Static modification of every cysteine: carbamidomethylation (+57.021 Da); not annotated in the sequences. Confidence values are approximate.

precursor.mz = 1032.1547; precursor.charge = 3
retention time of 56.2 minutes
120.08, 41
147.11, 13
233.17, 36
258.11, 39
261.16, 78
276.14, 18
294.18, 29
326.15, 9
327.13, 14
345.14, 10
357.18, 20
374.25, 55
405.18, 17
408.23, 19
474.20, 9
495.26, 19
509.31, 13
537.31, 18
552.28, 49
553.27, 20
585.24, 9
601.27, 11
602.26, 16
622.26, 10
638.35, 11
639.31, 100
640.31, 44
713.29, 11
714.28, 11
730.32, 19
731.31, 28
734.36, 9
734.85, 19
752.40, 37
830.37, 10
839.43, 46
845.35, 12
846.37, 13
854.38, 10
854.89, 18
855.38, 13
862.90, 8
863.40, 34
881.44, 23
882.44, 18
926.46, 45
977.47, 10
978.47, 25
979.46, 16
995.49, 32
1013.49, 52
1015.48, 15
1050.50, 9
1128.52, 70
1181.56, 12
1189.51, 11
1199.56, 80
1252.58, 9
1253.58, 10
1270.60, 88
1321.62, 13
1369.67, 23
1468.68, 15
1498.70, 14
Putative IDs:
#1 FLLYTNENPN(deam)NFQEVAADSSSISGSNFK - 50%
#2 FLLYTNENPNN(deam)FQEVAADSSSISGSNFK - 45%
The site of the modification is ambiguous.
Precursor neutral mass: 3093.442 Da
Assigned peaks for the first candidate: {"imm(F)": 120.08, "y1": 147.11, "a2": 233.17, "internal-QE": 258.11, "b2": 261.16, "internal-FQ": 276.14, "y2": 294.18, "internal-NPN(deam)": 327.13, "internal-TNE": 345.14, "internal-QEV": 357.18, "b3": 374.25, "internal-FQE": 405.18, "y3": 408.23, "internal-PN(deam)NF": 474.20, "y4": 495.26, "a4": 509.31, "b4": 537.31, "y5": 552.28, "internal-PN(deam)NFQ": 602.26, "b5": 638.35, "y6": 639.31, "internal-PN(deam)NFQE": 731.31, "b6": 752.40, "y8": 839.43, "b7": 881.44, "y9": 926.46, "b8-H2O": 977.47, "b8-NH3": 978.47, "b8": 995.49, "y10": 1013.49, "y11": 1128.52, "y12-H2O": 1181.56, "y12": 1199.56, "y13-H2O": 1252.58, "y13-H2O 13C": 1253.58, "y13": 1270.60, "b11": 1321.62, "y14": 1369.67, "b12": 1468.68, "y15": 1498.70}

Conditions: organism=Homo sapiens. The sample was digested using trypsin. Tandem mass spectra were obtained by HCD.